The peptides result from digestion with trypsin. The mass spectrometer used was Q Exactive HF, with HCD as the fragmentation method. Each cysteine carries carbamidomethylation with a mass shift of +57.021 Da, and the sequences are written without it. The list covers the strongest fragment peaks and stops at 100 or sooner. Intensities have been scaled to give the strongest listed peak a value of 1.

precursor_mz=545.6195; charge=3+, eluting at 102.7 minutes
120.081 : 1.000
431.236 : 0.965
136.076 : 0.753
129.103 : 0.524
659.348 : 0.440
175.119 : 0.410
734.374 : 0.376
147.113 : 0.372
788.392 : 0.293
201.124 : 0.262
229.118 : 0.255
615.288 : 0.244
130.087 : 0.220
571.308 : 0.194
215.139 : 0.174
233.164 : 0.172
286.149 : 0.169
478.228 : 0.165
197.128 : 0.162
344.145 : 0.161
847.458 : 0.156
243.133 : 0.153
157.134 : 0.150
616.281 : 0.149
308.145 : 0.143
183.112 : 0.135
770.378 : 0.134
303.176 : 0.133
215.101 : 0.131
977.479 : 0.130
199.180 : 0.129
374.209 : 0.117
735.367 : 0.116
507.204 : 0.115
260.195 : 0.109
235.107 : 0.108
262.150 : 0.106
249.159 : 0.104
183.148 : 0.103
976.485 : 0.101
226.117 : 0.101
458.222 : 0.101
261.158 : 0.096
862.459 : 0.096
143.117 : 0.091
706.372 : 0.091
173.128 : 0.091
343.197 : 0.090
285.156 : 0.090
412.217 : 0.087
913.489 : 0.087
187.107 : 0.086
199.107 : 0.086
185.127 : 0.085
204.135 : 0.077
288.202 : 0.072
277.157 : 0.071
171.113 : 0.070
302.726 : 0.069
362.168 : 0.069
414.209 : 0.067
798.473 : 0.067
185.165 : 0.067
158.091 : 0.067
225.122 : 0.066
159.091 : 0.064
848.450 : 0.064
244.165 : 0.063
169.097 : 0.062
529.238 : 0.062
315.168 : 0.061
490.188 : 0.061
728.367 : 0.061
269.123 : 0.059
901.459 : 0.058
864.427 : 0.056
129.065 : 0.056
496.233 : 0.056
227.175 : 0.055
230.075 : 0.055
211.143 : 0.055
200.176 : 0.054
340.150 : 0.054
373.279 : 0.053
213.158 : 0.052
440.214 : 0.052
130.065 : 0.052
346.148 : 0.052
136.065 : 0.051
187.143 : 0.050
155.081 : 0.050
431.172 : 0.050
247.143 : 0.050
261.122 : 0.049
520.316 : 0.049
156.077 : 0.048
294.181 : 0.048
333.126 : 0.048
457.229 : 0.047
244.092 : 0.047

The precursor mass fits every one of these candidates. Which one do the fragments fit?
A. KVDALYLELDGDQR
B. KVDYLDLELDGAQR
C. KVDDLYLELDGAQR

Select C (KVDDLYLELDGAQR). Matched ions (b and y): 3 for A, 11 for B and 13 for C.

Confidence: 0.99
Peak annotations: {"175.119": "y1", "303.176": "y2", "374.209": "y3", "431.236": "y4", "659.348": "y6", "788.392": "y7", "901.459": "y8", "343.197": "b3", "458.222": "b4", "571.308": "b5", "734.374": "b6", "847.458": "b7", "976.485": "b8", "158.091": "y1-NH3", "286.149": "y2-NH3", "414.209": "y4-NH3", "529.238": "y5-NH3", "770.378": "y7-H2O", "211.143": "b2-NH3", "440.214": "b4-H2O", "277.157": "b5-H2O^2", "200.176": "a2", "706.372": "a6", "244.092": "internal DGA", "344.145": "internal DDL", "136.076": "imm Y"}